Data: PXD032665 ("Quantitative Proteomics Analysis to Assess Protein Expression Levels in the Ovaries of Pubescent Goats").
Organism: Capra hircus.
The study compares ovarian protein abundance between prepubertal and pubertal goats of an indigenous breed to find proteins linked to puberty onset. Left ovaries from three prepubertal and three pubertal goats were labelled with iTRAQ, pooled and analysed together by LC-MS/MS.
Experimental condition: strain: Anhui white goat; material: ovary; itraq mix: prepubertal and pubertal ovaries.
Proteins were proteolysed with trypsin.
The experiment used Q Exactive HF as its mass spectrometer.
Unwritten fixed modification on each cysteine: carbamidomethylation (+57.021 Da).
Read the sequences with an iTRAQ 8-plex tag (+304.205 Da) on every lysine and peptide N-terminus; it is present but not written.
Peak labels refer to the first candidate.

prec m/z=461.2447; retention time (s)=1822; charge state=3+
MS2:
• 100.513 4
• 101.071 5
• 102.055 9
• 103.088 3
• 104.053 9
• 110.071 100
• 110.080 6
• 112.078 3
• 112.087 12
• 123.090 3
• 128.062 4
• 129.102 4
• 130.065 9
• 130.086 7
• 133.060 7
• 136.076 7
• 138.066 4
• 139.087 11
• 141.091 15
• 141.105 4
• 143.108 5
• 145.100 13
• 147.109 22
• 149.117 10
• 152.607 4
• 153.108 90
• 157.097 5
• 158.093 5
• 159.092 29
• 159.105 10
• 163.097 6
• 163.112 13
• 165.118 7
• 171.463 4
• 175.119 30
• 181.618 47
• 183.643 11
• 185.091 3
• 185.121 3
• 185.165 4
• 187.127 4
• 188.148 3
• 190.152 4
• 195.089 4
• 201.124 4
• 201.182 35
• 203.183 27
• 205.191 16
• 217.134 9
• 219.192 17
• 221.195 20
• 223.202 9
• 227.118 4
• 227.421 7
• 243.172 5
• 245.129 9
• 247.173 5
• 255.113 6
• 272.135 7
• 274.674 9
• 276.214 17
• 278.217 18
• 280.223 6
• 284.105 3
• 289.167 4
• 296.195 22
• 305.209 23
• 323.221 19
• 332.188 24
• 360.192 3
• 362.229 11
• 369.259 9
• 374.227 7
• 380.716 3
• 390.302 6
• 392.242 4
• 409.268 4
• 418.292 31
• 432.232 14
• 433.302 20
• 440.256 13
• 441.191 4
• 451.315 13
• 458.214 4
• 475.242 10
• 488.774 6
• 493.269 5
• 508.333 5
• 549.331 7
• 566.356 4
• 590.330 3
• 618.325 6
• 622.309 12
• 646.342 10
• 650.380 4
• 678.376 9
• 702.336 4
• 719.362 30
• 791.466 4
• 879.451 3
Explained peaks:
112.087 → imm R-NH3
158.093 → y1-NH3
159.092 → imm W
175.119 → y1
272.135 → y2-NH3
274.674 → b2(2+)
289.167 → y2
332.188 → b3(2+)
360.192 → y5(2+)
380.716 → b4(2+)
392.242 → b1
458.214 → y3-NH3
475.242 → y3
622.309 → y4
646.342 → b3-NH3
702.336 → y5-NH3
719.362 → y5
Likeliest peptide: SRDPFWNR [99%]
Molecular formula: C55[13C]7H92N19[15N]O16 | Monoisotopic mass: 1380.7205 Da | Precursor error: -6.0 ppm | Matched intensity: 17% | Backbone bonds with an ion: 7 of 7 | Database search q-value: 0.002 | Protein match: Nuclear pore complex protein Nup155 (NUP155, A0A452EYE3) | Residues: 1309-1316 | Organism: Capra hircus | Residues whose order the peaks leave open: none